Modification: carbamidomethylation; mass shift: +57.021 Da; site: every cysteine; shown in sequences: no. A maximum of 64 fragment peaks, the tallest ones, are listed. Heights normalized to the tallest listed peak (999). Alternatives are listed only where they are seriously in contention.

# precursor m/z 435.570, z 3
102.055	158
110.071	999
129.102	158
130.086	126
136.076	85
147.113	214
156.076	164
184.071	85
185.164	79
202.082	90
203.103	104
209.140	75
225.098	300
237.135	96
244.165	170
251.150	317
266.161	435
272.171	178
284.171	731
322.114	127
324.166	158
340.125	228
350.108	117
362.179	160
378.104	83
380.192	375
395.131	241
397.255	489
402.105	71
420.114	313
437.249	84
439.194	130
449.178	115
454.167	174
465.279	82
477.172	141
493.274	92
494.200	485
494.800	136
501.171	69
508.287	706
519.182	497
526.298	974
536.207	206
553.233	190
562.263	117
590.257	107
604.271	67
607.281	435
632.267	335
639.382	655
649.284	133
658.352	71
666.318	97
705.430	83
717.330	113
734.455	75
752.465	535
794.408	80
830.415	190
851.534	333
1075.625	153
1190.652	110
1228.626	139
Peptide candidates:
#1 NDSHVLIELHK, probability 99%
Explained intensity: 67% | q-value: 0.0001 | Measured neutral mass: 1303.688 Da
Fragment assignments:
imm. E: 102.06
imm. H: 110.07
y1-18: 129.10
y1-17: 130.09
y1: 147.11
a2: 202.08
internal HV-28: 209.14
internal SH: 225.10
internal HV: 237.14
internal LH: 251.15
y2-18: 266.16
y2: 284.17
internal DSH-18: 322.11
internal SHV: 324.17
internal DSH: 340.13
internal ELH-18: 362.18
internal ELH: 380.19
y3: 397.26
internal SHVL: 437.25
internal DSHV: 439.19
b4: 454.17
internal IELH: 493.27
y8^2: 494.80
y4-18: 508.29
y4: 526.30
b5-17: 536.21
b5: 553.23
y5: 639.38
b6: 666.32
y6-18: 734.46
y6: 752.47
y7: 851.53
y9: 1075.63
y10: 1190.65

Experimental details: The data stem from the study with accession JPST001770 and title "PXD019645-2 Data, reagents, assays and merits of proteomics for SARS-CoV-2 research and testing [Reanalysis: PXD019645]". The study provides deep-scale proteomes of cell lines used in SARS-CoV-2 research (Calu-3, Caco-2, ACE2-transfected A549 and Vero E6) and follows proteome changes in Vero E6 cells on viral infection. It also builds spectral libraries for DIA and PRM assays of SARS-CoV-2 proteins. Cleaved with trypsin. Instrument = Orbitrap Fusion Lumos.